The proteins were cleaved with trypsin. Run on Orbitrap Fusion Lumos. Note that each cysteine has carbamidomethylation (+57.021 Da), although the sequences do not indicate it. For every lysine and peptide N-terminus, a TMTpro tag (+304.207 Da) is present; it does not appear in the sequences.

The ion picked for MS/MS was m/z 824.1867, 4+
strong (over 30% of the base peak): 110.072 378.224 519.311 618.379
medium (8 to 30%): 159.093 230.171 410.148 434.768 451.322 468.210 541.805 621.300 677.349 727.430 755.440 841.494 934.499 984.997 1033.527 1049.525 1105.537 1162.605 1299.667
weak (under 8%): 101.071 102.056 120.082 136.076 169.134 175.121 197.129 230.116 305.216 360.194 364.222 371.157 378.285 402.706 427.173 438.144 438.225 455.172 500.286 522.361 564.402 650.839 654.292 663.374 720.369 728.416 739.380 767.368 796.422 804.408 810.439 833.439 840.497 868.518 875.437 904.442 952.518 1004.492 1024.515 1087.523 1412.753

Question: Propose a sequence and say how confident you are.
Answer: VDVHIMTQPPSGEWLHLDTLVTNSSGR [90%]

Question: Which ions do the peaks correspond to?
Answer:
* 110.072 = Imm-H
* 378.224 = b4^2
* 618.379 = b3
* 519.311 = b2
* 1033.527 = y19^2
* 1049.525 = y10
* 934.499 = y9
* 1299.667 = y12
* 434.768 = b5^2
* 755.440 = b4
* 1162.605 = y11
* 159.093 = Imm-W
* 621.300 = y6
* 468.210 = int(PPSGE)
* 541.805 = b7-H2O^2
* 984.997 = y18^2
* 305.216 = tag ion
* 868.518 = b5
* 720.369 = y7
* 833.439 = y8
* 1412.753 = y13
* 371.157 = int(PSGE)
* 500.286 = b6^2
* 654.292 = int(PPSGEW)
* 101.071 = Imm-Q
* 663.374 = b9^2
* 175.121 = y1
* 102.056 = Imm-E
* 1024.515 = y19-H2O^2
* 230.116 = int(TQ)

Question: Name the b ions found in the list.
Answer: b2, b3, b4, b5, b6 and b9.

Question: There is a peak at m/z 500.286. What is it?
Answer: The m/z 500.286 peak is b6^2, meaning the first 6 residues (VDVHIM), charge 2+.